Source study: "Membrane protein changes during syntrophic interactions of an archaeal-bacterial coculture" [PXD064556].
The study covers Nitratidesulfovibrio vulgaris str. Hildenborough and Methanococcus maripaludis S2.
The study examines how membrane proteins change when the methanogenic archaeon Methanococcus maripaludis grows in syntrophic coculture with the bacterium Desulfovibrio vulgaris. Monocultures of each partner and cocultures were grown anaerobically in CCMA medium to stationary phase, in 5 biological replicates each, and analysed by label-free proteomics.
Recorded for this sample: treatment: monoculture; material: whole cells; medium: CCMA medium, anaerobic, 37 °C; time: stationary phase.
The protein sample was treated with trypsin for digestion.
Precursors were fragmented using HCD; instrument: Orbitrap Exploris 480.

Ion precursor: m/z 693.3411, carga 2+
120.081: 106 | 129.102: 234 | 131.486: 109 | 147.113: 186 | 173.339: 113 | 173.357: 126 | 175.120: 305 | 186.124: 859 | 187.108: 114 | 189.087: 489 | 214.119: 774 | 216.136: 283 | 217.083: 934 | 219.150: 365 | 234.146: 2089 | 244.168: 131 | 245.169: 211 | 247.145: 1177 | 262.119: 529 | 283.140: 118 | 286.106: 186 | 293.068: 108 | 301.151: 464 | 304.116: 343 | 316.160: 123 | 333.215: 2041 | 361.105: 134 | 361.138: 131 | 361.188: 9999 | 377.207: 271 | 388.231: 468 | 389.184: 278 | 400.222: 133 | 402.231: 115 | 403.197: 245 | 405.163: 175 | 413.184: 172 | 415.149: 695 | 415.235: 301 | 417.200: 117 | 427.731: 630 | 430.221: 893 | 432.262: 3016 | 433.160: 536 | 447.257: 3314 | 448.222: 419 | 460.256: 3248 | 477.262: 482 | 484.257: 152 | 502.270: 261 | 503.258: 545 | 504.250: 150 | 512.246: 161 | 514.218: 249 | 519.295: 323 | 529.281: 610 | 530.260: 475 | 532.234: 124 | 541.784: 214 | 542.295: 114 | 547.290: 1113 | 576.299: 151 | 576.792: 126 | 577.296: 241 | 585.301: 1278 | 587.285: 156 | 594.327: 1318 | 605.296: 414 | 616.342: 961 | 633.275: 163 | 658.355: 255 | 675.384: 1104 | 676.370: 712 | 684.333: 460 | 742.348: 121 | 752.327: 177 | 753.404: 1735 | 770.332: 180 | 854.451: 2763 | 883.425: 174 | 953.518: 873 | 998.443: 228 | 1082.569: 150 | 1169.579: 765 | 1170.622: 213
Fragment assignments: y1 +R = 175.12; y3 +NV = 388.23; y4 +D = 503.26; y5 +I = 616.34; y6 +H = 753.40; y6²⁺ = 377.21; y7 +T = 854.45; y7²⁺ = 427.73; y8 +V = 953.52; y8²⁺ = 477.26; y9 +E = 1082.57; y9²⁺ = 541.78; y10 +S = 1169.58; y10²⁺ = 585.30; b2 +SE = 217.08; b3 +S = 304.12; b4 +E = 433.16; b5 +V = 532.23; b6 +T = 633.28; b7 +H = 770.33; b8 +I = 883.43; b9 +D = 998.44; y10-H2O²⁺ = 576.30; y10-NH3²⁺ = 576.79; b3-H2O = 286.11; b4-H2O = 415.15; b5-H2O = 514.22; b7-H2O = 752.33; a2 = 189.09; a4 = 405.16; prec-H2O²⁺ = 684.33; int SEVT = 417.20
Candidate: SESEVTHIDNVR, 99%
Theoretical neutral mass: 1384.6583 Da
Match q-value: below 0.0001
Protein: Putative methylthioribose-1-phosphate isomerase (aIF-2B I, Q6LWT8)
Taxon: Methanococcus maripaludis
Precursor neutral mass: 1384.668 Da
Order not shown by the fragments: S1-E2, N10-V11